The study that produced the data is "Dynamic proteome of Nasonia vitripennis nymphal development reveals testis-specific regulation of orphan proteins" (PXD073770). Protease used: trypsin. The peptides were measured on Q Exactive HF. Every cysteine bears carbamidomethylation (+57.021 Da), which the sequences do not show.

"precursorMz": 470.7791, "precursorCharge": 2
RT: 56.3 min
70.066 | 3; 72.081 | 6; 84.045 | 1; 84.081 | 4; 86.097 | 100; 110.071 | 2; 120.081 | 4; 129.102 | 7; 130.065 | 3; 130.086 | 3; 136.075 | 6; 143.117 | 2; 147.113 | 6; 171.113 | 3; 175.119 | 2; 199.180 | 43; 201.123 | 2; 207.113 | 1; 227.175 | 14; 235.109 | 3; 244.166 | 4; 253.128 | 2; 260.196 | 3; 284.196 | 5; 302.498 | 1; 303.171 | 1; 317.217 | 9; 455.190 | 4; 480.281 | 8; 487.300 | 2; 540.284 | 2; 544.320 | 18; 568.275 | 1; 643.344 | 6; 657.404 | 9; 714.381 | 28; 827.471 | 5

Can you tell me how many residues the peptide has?
It contains 8 residues.

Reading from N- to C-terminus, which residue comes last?
Lysine [K].

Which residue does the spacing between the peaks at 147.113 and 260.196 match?
The spacing of 113.083 matches leucine or isoleucine (L/I), whose residue mass is 113.084.

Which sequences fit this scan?
1) LLAYYGLK, confident

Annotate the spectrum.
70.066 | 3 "?"; 72.081 | 6 "?"; 84.045 | 1 "?"; 84.081 | 4 "K-NH3 immonium"; 86.097 | 100 "L/I immonium"; 110.071 | 2 "?"; 120.081 | 4 "?"; 129.102 | 7 "y1-H2O"; 130.065 | 3 "?"; 130.086 | 3 "y1-NH3"; 136.075 | 6 "Y immonium"; 143.117 | 2 "internal GL-CO"; 147.113 | 6 "y1"; 171.113 | 3 "internal GL"; 175.119 | 2 "?"; 199.180 | 43 "a2"; 201.123 | 2 "?"; 207.113 | 1 "internal AY-CO"; 227.175 | 14 "b2"; 235.109 | 3 "internal AY"; 244.166 | 4 "?"; 253.128 | 2 "?"; 260.196 | 3 "y2"; 284.196 | 5 "?"; 302.498 | 1 "?"; 303.171 | 1 "?"; 317.217 | 9 "y3"; 455.190 | 4 "internal AYYG"; 480.281 | 8 "y4"; 487.300 | 2 "?"; 540.284 | 2 "?"; 544.320 | 18 "?"; 568.275 | 1 "?"; 643.344 | 6 "y5"; 657.404 | 9 "?"; 714.381 | 28 "y6"; 827.471 | 5 "y7"